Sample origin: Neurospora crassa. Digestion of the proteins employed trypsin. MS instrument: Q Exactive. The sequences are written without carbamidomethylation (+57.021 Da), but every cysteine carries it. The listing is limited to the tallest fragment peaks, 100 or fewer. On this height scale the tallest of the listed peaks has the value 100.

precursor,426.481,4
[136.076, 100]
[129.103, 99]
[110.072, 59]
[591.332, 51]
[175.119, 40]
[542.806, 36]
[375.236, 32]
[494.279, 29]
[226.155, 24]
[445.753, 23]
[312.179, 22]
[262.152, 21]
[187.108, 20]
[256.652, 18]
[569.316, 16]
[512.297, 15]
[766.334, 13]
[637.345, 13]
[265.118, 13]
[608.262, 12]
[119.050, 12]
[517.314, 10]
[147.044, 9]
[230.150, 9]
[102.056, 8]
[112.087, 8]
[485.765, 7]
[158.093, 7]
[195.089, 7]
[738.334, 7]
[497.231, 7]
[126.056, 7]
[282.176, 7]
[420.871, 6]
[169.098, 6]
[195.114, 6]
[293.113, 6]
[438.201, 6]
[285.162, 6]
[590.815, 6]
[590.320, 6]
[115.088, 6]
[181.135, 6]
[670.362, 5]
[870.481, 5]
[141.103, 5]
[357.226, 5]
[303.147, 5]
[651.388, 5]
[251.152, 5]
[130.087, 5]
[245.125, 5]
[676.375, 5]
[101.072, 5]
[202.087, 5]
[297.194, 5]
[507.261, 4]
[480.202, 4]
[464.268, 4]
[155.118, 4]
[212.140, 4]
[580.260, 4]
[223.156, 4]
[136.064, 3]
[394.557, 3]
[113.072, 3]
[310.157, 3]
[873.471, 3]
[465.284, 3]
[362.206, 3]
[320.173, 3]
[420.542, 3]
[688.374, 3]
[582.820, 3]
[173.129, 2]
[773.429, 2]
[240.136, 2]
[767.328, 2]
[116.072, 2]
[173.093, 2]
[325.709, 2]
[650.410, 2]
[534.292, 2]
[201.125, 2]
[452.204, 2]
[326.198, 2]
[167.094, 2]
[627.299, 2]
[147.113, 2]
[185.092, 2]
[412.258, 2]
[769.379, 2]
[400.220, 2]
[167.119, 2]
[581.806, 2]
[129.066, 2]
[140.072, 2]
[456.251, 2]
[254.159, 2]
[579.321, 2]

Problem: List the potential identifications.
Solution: YETKPPPPRPVEHR
Assignment confidence: very strong
Could also be: none

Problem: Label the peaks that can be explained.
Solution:
mz,ion
102.056,Imm-E
110.072,Imm-H
112.087,Imm-R-NH3
136.076,Imm-Y
158.093,y1-NH3
167.119,internal PP-CO
175.119,y1
195.114,internal PP
212.140,internal TK-H2O
226.155,internal KP
230.150,internal TK
265.118,a2
293.113,b2
310.157,b5^2+
312.179,y2
362.206,y9^3+
394.557,y10^3+
445.753,y7^2+
485.765,y8-NH3^2+
494.279,y8^2+
534.292,y9-NH3^2+
542.806,y9^2+
582.820,y10-NH3^2+
591.332,y10^2+
637.345,y5
676.375,internal PPRPVE
873.471,y7-NH3